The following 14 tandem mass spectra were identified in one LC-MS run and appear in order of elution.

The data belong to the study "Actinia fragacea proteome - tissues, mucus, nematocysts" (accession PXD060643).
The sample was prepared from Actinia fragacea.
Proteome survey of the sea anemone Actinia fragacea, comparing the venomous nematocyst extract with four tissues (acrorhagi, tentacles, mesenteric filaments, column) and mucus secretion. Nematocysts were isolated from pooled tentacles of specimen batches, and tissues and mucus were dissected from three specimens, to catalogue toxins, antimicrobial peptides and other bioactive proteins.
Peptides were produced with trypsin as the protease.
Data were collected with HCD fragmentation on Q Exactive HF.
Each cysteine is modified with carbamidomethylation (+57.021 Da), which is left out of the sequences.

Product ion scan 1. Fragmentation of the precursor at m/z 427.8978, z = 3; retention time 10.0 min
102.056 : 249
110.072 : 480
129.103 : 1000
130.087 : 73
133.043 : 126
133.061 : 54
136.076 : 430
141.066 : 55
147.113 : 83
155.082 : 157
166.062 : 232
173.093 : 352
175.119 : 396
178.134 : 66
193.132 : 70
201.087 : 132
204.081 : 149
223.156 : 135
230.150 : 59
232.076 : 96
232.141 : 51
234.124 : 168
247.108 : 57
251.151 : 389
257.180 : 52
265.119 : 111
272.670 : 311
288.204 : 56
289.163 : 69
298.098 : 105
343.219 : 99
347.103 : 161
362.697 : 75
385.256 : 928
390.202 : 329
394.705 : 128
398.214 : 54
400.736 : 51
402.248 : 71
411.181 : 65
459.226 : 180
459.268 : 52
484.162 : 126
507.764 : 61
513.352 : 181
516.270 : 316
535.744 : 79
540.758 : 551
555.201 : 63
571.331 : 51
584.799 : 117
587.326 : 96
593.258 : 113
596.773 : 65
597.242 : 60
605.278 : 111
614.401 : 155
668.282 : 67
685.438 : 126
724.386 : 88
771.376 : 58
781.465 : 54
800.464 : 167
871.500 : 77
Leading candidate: LHCADATKPLR
Probability correct: 99%
Other possibilities: nothing close
Matched intensity: 44%
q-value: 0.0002
Precursor neutral mass: 1280.672 Da
Fragment matches:
110.072  Imm-H
133.043  Imm-C(cam)
175.119  y1
193.132  y3++
223.156  a2
251.151  b2
257.180  y4++
288.204  y2
343.219  y6++
347.103  internal CAD
385.256  y3
390.202  y10+++
400.736  y7++
411.181  b3
484.162  internal HCAD
513.352  y4
516.270  y9++
584.799  y10++
597.242  b5
614.401  y5
668.282  b6
685.438  y6
800.464  y7
871.500  y8

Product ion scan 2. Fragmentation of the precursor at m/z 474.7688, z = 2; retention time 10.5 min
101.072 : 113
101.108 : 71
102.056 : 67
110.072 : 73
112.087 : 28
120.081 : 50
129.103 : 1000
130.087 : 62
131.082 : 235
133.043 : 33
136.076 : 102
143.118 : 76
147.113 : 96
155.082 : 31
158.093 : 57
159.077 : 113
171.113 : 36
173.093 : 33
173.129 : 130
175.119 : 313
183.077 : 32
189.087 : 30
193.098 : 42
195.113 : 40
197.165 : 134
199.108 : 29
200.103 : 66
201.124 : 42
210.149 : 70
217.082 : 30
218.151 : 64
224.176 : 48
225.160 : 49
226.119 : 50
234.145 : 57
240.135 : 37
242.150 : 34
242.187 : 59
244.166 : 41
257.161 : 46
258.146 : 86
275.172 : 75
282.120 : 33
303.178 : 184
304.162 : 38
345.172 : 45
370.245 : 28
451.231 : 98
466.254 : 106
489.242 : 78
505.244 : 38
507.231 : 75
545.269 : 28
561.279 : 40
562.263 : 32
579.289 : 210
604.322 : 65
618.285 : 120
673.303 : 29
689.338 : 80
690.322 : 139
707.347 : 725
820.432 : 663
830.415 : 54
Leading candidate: KLQQFER
Probability correct: 99%
Other possibilities: nothing close
Matched intensity: 46%
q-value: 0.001
Precursor neutral mass: 947.523 Da
Fragment matches:
101.072  Imm-Q
101.108  a1
102.056  Imm-E
112.087  Imm-R-NH3
120.081  Imm-F
158.093  y1-NH3
175.119  y1
224.176  b2-H2O
225.160  b2-NH3
242.150  internal LQ
242.187  b2
304.162  y2
345.172  y5-H2O++
370.245  b3
451.231  y3
466.254  p-NH3++
561.279  y4-H2O
562.263  y4-NH3
579.289  y4
689.338  y5-H2O
690.322  y5-NH3
707.347  y5
820.432  y6

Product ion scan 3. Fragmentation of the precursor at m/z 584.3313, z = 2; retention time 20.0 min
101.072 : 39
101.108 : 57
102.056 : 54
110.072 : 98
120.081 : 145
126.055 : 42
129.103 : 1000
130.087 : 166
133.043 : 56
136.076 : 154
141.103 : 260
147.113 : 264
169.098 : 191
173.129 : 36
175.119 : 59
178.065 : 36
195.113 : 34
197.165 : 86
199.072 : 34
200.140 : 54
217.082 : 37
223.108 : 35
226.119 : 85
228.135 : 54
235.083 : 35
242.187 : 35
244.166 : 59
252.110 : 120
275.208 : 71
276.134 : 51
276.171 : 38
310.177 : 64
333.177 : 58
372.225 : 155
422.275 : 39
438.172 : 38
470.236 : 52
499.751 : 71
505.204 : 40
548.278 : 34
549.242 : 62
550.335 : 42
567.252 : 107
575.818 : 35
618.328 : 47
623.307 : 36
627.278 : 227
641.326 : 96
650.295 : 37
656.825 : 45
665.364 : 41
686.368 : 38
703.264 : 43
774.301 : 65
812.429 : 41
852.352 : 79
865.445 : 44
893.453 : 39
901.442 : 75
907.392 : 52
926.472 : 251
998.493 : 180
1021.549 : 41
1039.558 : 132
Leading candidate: KINFDQFKK
Probability correct: 99%
Other possibilities: nothing close
Matched intensity: 43%
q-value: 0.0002
Precursor neutral mass: 1166.648 Da
Fragment matches:
101.072  Imm-Q
101.108  a1
120.081  Imm-F
129.103  y1-H2O
130.087  y1-NH3
147.113  y1
242.187  b2
275.208  y2
422.275  y3
505.204  internal NFDQ
550.335  y4
575.818  p-NH3++
618.328  b5
665.364  y5
812.429  y6
893.453  b7
926.472  y7
1021.549  b8
1039.558  y8

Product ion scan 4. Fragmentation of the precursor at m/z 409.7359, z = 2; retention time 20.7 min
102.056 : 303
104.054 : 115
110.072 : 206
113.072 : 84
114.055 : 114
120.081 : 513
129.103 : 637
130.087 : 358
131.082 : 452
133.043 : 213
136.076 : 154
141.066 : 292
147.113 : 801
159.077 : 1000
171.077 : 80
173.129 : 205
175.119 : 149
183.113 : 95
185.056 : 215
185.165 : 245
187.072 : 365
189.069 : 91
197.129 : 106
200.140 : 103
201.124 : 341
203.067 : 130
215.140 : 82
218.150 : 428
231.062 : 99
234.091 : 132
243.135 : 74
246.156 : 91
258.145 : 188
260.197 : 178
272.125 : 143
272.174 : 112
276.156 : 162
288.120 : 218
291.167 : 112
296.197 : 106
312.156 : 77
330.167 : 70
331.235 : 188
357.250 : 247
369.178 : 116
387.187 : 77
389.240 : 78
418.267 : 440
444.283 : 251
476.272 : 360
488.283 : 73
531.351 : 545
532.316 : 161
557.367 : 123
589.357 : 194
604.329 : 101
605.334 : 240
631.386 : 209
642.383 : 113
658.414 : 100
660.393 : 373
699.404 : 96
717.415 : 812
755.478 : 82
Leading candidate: TGELSLAK
Probability correct: 99%
Other possibilities: nothing close
Matched intensity: 56%
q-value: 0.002
Precursor neutral mass: 817.457 Da
Fragment matches:
102.056  Imm-E
129.103  y1-H2O
130.087  y1-NH3
131.082  a2
141.066  b2-H2O
147.113  y1
159.077  b2
187.072  internal GE
200.140  y2-H2O
201.124  y2-NH3
215.140  internal EL-CO
218.150  y2
243.135  internal EL
288.120  b3
312.156  internal ELS-H2O
330.167  internal ELS
331.235  y3
387.187  internal GELS
418.267  y4
531.351  y5
642.383  y6-H2O
660.393  y6
699.404  y7-H2O
717.415  y7

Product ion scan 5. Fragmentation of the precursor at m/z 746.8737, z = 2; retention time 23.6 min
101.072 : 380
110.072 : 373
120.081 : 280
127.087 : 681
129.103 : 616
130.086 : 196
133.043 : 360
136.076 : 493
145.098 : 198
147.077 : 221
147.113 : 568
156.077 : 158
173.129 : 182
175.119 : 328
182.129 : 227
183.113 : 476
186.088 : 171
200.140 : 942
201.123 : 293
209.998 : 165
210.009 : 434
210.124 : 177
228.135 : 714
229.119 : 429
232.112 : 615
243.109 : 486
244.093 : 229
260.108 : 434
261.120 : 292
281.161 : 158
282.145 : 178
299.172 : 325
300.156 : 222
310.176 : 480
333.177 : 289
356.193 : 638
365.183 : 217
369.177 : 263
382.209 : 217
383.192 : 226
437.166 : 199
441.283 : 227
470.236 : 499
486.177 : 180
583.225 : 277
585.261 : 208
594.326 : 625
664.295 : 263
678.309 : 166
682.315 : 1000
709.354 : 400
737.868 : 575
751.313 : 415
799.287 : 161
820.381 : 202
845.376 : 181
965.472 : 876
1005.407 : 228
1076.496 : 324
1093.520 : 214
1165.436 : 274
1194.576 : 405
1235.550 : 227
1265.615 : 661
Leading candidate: QVATQGAQDGSGFVK
Probability correct: 99%
Other possibilities: nothing close
Matched intensity: 39%
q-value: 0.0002
Precursor neutral mass: 1491.733 Da
Fragment matches:
101.072  a1
120.081  Imm-F
129.103  y1-H2O
130.086  y1-NH3
147.113  y1
200.140  a2
210.124  b2-H2O
228.135  b2
281.161  b3-H2O
282.145  b3-NH3
299.172  b3
382.209  b4-H2O
383.192  b4-NH3
594.326  y6
709.354  y7
737.868  p-H2O++
820.381  y8-NH3
965.472  y10
1076.496  y11-NH3
1194.576  y12
1265.615  y13

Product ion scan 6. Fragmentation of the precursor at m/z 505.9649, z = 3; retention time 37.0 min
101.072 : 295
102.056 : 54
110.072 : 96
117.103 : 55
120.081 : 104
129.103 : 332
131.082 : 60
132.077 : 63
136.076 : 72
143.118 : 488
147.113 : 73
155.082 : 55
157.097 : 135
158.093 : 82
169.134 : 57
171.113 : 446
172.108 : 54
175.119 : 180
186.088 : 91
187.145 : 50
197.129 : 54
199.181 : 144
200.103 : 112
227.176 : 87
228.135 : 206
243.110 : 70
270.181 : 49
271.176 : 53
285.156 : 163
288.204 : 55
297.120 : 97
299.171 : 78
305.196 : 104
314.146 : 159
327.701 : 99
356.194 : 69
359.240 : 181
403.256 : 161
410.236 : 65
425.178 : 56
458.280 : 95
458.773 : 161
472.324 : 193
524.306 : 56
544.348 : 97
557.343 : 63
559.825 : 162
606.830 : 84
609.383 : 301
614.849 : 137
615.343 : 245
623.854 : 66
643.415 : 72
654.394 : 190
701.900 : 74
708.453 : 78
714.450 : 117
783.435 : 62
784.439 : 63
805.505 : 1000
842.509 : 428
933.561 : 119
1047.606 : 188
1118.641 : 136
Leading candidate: IGVQANQPVHIALR
Probability correct: 99%
Other possibilities: nothing close
Matched intensity: 70%
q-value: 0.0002
Precursor neutral mass: 1514.873 Da
Fragment matches:
101.072  Imm-Q
110.072  Imm-H
129.103  internal GV-CO
143.118  a2
157.097  internal GV
158.093  y1-NH3
169.134  internal PV-CO
171.113  b2
172.108  internal QA-CO
175.119  y1
186.088  internal AN
197.129  internal PV
200.103  internal QA
243.110  internal NQ
270.181  b3
271.176  y2-NH3
285.156  internal GVQ
288.204  y2
305.196  y5++
314.146  internal QAN
356.194  internal GVQA
359.240  y3
403.256  y7++
458.773  y8-NH3++
472.324  y4
524.306  y9++
559.825  y10++
609.383  y5
614.849  b12++
615.343  y11-NH3++
623.854  y11++
701.900  y13++
708.453  y6
805.505  y7
933.561  y8
1047.606  y9
1118.641  y10
Probable co-eluting peptide: AVGAAVANLVK, 2+, precursor 506.81. Ions: y1 147.113, b3 228.135, b4 299.171, y5 544.348, y6 643.415, y7 714.450, y9 842.509

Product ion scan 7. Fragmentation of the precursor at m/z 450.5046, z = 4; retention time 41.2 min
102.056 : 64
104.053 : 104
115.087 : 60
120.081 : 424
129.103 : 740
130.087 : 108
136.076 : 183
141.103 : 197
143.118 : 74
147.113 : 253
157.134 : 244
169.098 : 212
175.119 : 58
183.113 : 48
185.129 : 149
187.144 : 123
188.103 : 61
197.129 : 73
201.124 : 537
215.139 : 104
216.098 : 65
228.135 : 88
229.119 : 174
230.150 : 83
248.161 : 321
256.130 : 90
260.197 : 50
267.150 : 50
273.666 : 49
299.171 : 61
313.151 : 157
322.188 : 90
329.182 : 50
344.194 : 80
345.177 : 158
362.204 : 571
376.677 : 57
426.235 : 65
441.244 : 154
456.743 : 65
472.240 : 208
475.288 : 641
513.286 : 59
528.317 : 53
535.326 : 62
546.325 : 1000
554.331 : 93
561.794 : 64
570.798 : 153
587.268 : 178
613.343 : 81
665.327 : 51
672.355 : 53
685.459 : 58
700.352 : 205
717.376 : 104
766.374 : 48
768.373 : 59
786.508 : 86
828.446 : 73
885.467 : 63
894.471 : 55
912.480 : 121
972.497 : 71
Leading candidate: DLKDDIKPASGLALNTK
Probability correct: 99%
Other possibilities: nothing close
Matched intensity: 72%
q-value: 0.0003
Precursor neutral mass: 1797.989 Da
Fragment matches:
129.103  y1-H2O
130.087  y1-NH3
141.103  internal PA-CO
147.113  y1
157.134  internal LA-CO
169.098  internal PA
185.129  internal LA
188.103  internal NT-CO
201.124  a2
216.098  internal NT
228.135  internal LN
229.119  b2
230.150  y2-H2O
248.161  y2
256.130  internal PAS
273.666  y5++
299.171  internal ALN
313.151  internal PASG
329.182  internal LNT
344.194  y3-H2O
345.177  y3-NH3
362.204  y3
426.235  internal PASGL
472.240  b4
475.288  y4
528.317  y5-H2O
546.325  y5
561.794  b11-H2O++
570.798  b11++
587.268  b5
672.355  a6
700.352  b6
828.446  b7

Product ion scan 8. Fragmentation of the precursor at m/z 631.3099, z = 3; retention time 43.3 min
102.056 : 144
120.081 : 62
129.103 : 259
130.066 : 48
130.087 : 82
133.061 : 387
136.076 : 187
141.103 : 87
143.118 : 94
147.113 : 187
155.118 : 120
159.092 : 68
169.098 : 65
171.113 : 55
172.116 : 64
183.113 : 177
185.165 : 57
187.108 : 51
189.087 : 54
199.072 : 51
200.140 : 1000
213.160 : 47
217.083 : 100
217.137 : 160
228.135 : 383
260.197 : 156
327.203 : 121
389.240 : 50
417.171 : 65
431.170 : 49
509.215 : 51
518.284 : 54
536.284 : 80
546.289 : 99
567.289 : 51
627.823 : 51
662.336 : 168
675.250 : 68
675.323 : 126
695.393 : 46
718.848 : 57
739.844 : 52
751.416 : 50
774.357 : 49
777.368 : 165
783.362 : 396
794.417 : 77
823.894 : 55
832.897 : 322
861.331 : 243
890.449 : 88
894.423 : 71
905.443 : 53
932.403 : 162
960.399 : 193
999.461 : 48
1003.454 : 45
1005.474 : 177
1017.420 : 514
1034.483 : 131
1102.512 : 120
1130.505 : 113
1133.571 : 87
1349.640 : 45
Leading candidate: NLVSESEKDLDGSEELK
Probability correct: 99%
Other possibilities: nothing close
Matched intensity: 54%
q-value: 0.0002
Precursor neutral mass: 1890.908 Da
Fragment matches:
102.056  Imm-E
129.103  y1-H2O
130.087  y1-NH3
147.113  y1
169.098  internal VS-H2O
185.165  internal LV-CO
187.108  internal VS
189.087  internal SE-CO
199.072  internal SE-H2O
200.140  a2
213.160  internal LV
217.083  internal SE
228.135  b2
260.197  y2
327.203  b3
389.240  y3
518.284  y4
567.289  y10++
662.336  y6
675.323  y12++
739.844  y13++
774.357  y14-H2O++
777.368  y7
783.362  y14++
823.894  y15-H2O++
832.897  y15++
890.449  y8
1005.474  y9
1133.571  y10
1349.640  y12

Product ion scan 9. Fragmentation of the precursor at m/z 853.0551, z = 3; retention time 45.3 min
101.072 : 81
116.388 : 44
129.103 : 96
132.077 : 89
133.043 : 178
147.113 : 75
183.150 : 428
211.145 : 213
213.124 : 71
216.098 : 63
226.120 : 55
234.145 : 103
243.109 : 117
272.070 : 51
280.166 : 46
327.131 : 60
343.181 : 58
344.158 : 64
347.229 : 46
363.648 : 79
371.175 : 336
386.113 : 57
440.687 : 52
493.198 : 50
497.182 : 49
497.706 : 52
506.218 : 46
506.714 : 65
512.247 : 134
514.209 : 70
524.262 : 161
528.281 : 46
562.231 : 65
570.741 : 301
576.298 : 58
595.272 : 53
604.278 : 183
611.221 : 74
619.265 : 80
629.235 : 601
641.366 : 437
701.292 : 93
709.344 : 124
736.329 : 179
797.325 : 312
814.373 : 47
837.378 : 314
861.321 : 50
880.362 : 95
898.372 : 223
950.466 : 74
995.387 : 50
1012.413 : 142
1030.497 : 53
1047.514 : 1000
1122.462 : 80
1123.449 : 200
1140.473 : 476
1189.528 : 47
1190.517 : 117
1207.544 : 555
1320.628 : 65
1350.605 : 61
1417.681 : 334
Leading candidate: (pyro)-QCNKDPATNQPICPLTCNDLSK
Probability correct: 99%
Other possibilities: nothing close
Matched intensity: 89%
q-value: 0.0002
Precursor neutral mass: 2556.143 Da
Fragment matches:
101.072  Imm-Q
129.103  y1-H2O
133.043  Imm-C(cam)
147.113  y1
183.150  internal PI-CO
211.145  internal PI
216.098  internal TN
226.120  internal QP
234.145  y2
243.109  internal NQ
272.070  b2
344.158  internal TNQ
347.229  y3
363.648  b6++
371.175  internal PIC
386.113  b3
440.687  b8-H2O++
497.182  b4-NH3
497.706  b9-H2O++
506.714  b9++
512.247  internal PATNQ
514.209  b4
524.262  y9++
562.231  b10-NH3++
570.741  b10++
576.298  y5
595.272  y10-H2O++
604.278  y10++
611.221  b5-H2O
619.265  b11++
629.235  b5
701.292  internal PLTCND
709.344  y12++
736.329  y6
797.325  b7
837.378  y7
880.362  b8-H2O
898.372  b8
950.466  y8
995.387  b9-NH3
1012.413  b9
1030.497  y9-NH3
1047.514  y9
1122.462  b10-H2O
1123.449  b10-NH3
1140.473  b10
1189.528  y10-H2O
1190.517  y10-NH3
1207.544  y10
1320.628  y11
1350.605  b12
1417.681  y12

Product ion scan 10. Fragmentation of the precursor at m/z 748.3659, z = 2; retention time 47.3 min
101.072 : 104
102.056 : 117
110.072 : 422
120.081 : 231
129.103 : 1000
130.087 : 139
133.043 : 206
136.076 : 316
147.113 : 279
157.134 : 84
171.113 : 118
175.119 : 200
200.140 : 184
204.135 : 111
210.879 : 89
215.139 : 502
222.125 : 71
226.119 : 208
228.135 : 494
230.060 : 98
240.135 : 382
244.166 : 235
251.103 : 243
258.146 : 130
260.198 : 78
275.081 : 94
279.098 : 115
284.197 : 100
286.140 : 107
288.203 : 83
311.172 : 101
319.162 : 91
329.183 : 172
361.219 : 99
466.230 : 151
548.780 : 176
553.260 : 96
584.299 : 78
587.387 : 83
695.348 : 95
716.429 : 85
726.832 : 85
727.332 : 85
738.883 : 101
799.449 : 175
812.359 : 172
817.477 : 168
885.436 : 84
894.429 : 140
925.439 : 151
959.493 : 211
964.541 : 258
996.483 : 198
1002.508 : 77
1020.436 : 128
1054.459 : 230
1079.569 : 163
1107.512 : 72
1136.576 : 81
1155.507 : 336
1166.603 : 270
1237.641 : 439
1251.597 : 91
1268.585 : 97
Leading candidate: INITCANEYLER
Probability correct: 90%
Other possibilities: nothing close
Matched intensity: 20%
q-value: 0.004
Precursor neutral mass: 1494.717 Da
Fragment matches:
102.056  Imm-E
133.043  Imm-C(cam)
136.076  Imm-Y
175.119  y1
200.140  a2
228.135  b2
894.429  y7
1054.459  y8
1155.507  y9
1268.585  y10
Probable co-eluting peptide: EKASDFTELIVSR, 2+, precursor 747.89. Ions: b2 258.146, b3 329.183, y3 361.219, y5 587.387, y6 716.429, y7 817.477, y8 964.541, y9 1079.569, y10 1166.603, y11 1237.641

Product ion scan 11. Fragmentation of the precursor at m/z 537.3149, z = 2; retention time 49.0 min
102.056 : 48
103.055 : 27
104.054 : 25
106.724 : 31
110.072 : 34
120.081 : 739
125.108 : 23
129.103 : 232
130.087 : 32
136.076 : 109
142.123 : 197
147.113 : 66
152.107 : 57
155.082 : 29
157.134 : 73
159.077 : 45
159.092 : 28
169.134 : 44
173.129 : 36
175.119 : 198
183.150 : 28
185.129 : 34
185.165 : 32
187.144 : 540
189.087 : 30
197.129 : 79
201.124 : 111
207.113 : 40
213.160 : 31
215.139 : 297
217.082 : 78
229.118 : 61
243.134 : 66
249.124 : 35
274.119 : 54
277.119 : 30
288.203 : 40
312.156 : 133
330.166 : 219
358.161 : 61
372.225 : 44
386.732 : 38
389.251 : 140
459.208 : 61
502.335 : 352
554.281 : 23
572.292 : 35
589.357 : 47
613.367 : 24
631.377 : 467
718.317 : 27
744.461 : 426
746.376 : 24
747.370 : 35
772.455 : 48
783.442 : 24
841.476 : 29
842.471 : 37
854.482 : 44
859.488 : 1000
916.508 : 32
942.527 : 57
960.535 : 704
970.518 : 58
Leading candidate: ITDLEITLR
Probability correct: 99%
Other possibilities: nothing close
Matched intensity: 68%
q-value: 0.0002
Precursor neutral mass: 1072.615 Da
Fragment matches:
102.056  Imm-E
175.119  y1
187.144  a2
189.087  internal TD-CO
197.129  b2-H2O
201.124  internal DL-CO
215.139  b2
217.082  internal TD
229.118  internal DL
243.134  internal LE
288.203  y2
312.156  b3-H2O
330.166  b3
358.161  internal DLE
372.225  y3-NH3
389.251  y3
459.208  internal TDLE
502.335  y4
554.281  b5-H2O
572.292  b5
613.367  y5-H2O
631.377  y5
744.461  y6
841.476  y7-H2O
859.488  y7
942.527  y8-H2O
960.535  y8

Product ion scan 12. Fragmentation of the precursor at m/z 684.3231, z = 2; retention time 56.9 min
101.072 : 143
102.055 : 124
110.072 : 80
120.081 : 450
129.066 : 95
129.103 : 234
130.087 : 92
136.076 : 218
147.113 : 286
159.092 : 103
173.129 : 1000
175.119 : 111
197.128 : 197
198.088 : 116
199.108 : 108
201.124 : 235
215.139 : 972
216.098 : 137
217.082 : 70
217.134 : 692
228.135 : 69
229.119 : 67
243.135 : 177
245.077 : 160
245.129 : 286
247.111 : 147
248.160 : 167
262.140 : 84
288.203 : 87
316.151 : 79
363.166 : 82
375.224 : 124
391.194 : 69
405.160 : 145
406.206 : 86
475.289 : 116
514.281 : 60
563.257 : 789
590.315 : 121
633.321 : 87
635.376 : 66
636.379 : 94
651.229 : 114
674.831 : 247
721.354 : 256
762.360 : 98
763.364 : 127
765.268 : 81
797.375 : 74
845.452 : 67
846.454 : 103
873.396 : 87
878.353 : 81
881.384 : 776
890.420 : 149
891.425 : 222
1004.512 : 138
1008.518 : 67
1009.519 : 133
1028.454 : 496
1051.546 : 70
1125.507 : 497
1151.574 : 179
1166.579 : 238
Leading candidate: EIPFCMDNLTK
Probability correct: 99%
Other possibilities: nothing close
Matched intensity: 54%
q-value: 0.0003
Precursor neutral mass: 1366.632 Da
Fragment matches:
102.055  a1
120.081  Imm-F
129.103  y1-H2O
130.087  y1-NH3
147.113  y1
215.139  a2
217.134  internal PF-CO
228.135  internal NL
243.135  b2
245.129  internal PF
248.160  y2
405.160  internal PFC
475.289  y4
563.257  y9++
590.315  y5
651.229  internal PFCMD
721.354  y6
765.268  internal PFCMDN
881.384  y7
1028.454  y8
1125.507  y9

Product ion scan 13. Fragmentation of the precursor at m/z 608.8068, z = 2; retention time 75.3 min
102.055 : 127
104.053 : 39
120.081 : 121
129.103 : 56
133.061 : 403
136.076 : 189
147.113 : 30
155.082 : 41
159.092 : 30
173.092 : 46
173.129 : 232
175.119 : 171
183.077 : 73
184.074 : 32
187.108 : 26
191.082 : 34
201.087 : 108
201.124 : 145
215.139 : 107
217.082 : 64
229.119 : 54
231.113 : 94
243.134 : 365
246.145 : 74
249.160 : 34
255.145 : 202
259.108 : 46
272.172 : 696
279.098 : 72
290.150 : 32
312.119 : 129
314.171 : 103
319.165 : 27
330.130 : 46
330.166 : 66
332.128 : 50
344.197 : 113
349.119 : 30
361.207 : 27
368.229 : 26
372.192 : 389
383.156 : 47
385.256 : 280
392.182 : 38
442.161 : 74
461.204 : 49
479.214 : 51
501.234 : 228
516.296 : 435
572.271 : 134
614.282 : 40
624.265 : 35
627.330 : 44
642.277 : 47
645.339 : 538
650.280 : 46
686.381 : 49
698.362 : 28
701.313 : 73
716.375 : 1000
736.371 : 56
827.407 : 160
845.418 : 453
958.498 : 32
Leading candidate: (pyro)-QFLEAEMLPR
Probability correct: 99%
Other possibilities: nothing close
Matched intensity: 74%
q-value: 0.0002
Precursor neutral mass: 1215.599 Da
Fragment matches:
102.055  Imm-E
104.053  Imm-M
120.081  Imm-F
173.092  internal EA-CO
175.119  y1
183.077  internal EA-H2O
201.087  internal EA
215.139  internal LE-CO
231.113  a2
243.134  internal LE
255.145  y2-NH3
259.108  b2
272.172  y2
312.119  internal EAE-H2O
314.171  y5-H2O++
330.130  internal EAE
332.128  internal AEM
344.197  a3
368.229  y3-NH3
372.192  b3
385.256  y3
501.234  b4
516.296  y4
572.271  b5
627.330  y5-H2O
645.339  y5
698.362  y6-H2O
701.313  b6
716.375  y6
827.407  y7-H2O
845.418  y7
958.498  y8

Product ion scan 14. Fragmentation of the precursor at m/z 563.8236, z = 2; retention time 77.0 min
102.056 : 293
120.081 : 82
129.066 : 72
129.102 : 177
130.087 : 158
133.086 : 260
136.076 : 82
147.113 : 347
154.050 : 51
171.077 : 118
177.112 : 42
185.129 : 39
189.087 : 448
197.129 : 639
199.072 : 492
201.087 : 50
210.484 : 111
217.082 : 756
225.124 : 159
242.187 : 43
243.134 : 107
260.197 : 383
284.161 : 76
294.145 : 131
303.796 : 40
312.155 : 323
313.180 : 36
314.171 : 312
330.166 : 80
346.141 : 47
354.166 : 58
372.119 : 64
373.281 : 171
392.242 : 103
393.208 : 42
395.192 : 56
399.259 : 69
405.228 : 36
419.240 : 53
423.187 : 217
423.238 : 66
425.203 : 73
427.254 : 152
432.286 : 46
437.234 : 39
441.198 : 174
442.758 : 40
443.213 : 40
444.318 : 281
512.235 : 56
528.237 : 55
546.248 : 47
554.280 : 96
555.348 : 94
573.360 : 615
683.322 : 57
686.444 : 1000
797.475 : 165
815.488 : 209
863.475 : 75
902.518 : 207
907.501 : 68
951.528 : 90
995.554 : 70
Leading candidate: (pyro)-QISELEALLK
Probability correct: 99%
Other possibilities: nothing close
Matched intensity: 80%
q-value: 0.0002
Precursor neutral mass: 1125.633 Da
Fragment matches:
102.056  Imm-E
129.102  y1-H2O
130.087  y1-NH3
147.113  y1
185.129  internal AL
189.087  internal SE-CO
197.129  a2
199.072  internal SE-H2O
201.087  internal EA
217.082  internal SE
225.124  b2
242.187  y2-H2O
243.134  internal EL
260.197  y2
284.161  a3
294.145  b3-H2O
312.155  b3
314.171  internal LEA
330.166  internal ISE
373.281  y3
423.187  b4-H2O
427.254  internal LEAL
441.198  b4
442.758  y8-H2O++
443.213  internal ELEA
444.318  y4
554.280  b5
555.348  y5-H2O
573.360  y5
683.322  b6
686.444  y6
797.475  y7-H2O
815.488  y7
902.518  y8